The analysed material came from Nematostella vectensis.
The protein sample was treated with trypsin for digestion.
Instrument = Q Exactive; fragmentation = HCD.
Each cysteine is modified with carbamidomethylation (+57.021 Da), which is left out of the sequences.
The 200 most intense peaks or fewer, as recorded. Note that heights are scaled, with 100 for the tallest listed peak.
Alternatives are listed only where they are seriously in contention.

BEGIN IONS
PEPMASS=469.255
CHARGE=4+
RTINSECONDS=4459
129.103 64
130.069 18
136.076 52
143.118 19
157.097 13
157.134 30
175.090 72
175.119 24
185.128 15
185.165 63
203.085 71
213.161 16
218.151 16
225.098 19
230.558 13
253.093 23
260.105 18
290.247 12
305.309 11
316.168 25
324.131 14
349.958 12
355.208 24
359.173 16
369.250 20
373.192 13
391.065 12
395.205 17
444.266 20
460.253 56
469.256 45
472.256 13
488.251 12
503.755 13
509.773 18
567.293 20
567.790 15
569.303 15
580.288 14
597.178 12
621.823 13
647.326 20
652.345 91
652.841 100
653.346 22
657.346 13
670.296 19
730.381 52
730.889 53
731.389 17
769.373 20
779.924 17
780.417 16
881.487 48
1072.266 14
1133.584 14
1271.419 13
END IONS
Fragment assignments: 218.151 = y(2) +AK, 355.208 = y(3) +H, 569.303 = y(5) +VD, 881.487 = y(8) +AQL, 509.773 = y(9)²⁺ +H, 1133.584 = y(10) +D, 567.293 = y(10)²⁺, 652.345 = y(12)²⁺ +GI, 730.381 = y(14)²⁺ +GV, 779.924 = y(15)²⁺ +V, 203.085 = b(2) +MA, 316.168 = b(3) +L, 472.256 = b(5) +VG, 129.103 = y(1)-H2O, 488.251 = b(10)-H2O²⁺, 175.090 = a(2), 444.266 = a(5), 469.256 = precursor⁴⁺, 324.131 = int. DHA, 369.250 = int. LVGV, 567.790 = y(10)²⁺ isotope, 652.841 = y(12)²⁺ isotope, 653.346 = y(12)²⁺ 2nd isotope, 730.889 = y(14)²⁺ isotope, 731.389 = y(14)²⁺ 2nd isotope
Best candidate: MALVGVGIDHAQLVDHAK
Confidence: near certain
Modifications: none; Matched intensity: 58%; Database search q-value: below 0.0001; Protein: Uncharacterized protein (NEMVEDRAFT_v1g243534, A7S8C3); Observed mass: 1872.991 Da; Residues whose order the peaks leave open: M1-A2, G7-I8, A11-L13, V14-D15, A17-K18